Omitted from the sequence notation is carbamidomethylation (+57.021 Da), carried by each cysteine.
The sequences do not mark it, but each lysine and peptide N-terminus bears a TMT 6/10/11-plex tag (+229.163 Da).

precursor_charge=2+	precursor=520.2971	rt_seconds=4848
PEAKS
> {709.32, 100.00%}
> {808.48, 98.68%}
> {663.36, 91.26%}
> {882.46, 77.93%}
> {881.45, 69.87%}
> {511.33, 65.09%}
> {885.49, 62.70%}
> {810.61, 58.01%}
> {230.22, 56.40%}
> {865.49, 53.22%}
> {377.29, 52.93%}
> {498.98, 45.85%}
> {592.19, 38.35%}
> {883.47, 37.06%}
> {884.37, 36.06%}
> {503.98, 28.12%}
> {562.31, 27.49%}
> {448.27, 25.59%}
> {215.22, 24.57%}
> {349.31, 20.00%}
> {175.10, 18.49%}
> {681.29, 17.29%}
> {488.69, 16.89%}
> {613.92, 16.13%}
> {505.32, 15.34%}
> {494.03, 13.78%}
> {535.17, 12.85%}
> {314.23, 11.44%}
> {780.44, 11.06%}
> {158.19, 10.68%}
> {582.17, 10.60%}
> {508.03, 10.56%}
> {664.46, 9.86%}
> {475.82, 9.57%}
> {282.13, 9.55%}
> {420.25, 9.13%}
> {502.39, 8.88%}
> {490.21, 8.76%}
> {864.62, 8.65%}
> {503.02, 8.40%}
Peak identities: 175.10 is y1 +R, 535.17 is y5, 592.19 is y6 +G, 663.36 is y7 +A, 377.29 is b1 +F, 448.27 is b2 +A, 505.32 is b3 +G, 562.31 is b4 +G, 709.32 is b5 +F, 808.48 is b6 +V, 865.49 is b7 +G, 158.19 is y1-17, 314.23 is y3-17, 349.31 is a1, 420.25 is a2, 780.44 is a6, 511.33 is precursor-18^2, 664.46 is y7 13C
Candidate: FAGGFVGR
Probability correct: 0.99
Molecular formula: C46[13C]4H75N12[15N]O11; Error: -1.6 ppm; Matched intensity: 51%; Backbone bonds with an ion: 7 of 7; From protein: Vps53 (PAPYR_3146, A0ABQ8UMX6); Location: 616-623; Order not fixed by the main ion series: none

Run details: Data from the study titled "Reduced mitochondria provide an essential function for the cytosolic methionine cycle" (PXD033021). Sample: Paratrimastix pyriformis. The proteins were cleaved with trypsin. Peptides were fragmented with CID and the spectra were recorded on Orbitrap Fusion. Fragment masses are of low resolution, good to about 0.5 m/z.